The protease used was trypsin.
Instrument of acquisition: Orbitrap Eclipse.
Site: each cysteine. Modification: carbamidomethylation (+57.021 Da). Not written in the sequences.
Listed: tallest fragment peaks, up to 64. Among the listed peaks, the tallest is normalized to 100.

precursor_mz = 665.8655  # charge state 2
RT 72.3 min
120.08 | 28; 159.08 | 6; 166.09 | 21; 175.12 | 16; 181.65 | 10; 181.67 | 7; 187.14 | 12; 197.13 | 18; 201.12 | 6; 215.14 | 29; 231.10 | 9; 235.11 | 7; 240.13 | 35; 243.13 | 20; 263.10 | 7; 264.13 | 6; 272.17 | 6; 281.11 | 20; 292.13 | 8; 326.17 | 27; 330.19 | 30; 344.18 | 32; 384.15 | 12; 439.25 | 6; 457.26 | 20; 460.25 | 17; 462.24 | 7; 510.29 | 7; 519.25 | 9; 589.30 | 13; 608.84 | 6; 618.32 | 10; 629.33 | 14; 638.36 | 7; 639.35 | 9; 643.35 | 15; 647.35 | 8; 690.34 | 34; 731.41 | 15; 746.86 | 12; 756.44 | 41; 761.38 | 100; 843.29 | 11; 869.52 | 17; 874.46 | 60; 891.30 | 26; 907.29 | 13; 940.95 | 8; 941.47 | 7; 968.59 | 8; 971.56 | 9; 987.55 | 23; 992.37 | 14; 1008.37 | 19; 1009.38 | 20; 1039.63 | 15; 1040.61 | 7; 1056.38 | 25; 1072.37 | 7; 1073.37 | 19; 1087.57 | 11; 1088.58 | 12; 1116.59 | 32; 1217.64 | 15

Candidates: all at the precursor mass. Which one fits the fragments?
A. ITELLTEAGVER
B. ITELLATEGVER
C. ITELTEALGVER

B, peptide ITELLATEGVER. b and y ions with a match: 10 for A, 12 for B and 9 for C.

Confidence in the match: 99%
Assigned peaks: 175.12 (y1), 187.14 (a2), 197.13 (b2-H2O), 215.14 (b2), 231.10 (internal TE), 243.13 (internal EL), 326.17 (b3-H2O), 344.18 (b3), 439.25 (b4-H2O), 457.26 (b4), 460.25 (y4), 589.30 (y5), 690.34 (y6), 761.38 (y7), 874.46 (y8), 987.55 (y9), 1116.59 (y10), 1217.64 (y11)
Apparently also in the isolation window: QYAVLPASQVVR (2+), giving 292.13 (b2), 462.24 (b4), 756.44 (y7), 869.52 (y8), 968.59 (y9), 1039.63 (y10)